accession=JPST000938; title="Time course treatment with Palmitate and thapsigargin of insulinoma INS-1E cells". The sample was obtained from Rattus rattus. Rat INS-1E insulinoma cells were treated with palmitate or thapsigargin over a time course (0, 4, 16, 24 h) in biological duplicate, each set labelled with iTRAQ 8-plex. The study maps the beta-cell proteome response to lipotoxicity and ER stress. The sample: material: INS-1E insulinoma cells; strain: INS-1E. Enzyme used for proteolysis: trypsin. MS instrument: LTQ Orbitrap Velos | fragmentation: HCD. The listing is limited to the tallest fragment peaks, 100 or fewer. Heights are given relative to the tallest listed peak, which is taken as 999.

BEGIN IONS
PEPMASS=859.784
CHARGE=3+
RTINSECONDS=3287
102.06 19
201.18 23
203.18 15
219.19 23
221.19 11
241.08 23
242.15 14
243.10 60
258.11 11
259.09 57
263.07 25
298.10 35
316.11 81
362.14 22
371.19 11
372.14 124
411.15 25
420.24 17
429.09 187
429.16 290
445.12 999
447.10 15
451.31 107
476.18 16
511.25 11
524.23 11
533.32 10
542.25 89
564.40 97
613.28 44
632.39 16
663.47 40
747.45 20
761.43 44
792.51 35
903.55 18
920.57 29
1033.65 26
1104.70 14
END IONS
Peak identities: y1 at 451.31, y2 at 564.40, y3 at 663.47, y4 at 792.51, y5 at 920.57, y6 at 1033.65, y7 at 1104.70, b2 at 243.10, b3 at 372.14, b4 at 429.16, b5 at 542.25, b6 at 613.28, y5-17 at 903.55, b4-18 at 411.15, b5-18 at 524.23, internal GIA at 242.15, internal EEG-18 at 298.10, internal EEG at 316.11, internal VM[+15.9949]D at 362.14, internal LQE at 371.19, internal M[+15.9949]DVN at 476.18, imm E at 102.06
Proposed peptide: [+42.0106]-AEEGIAAGGVM[+15.9949]DVNTALQEVLK[+304.2054]
Match confidence: very strong, 99%
Could also be: none
Elemental formula: C103[13C]7H185N28[15N]O39S | Theoretical neutral mass: 2576.3310 Da | Explained intensity: 44% | Cleavages seen: 12 of 21 | Measured neutral mass: 2576.330 Da | Residues the ladder does not order: A1-E2, A7-T15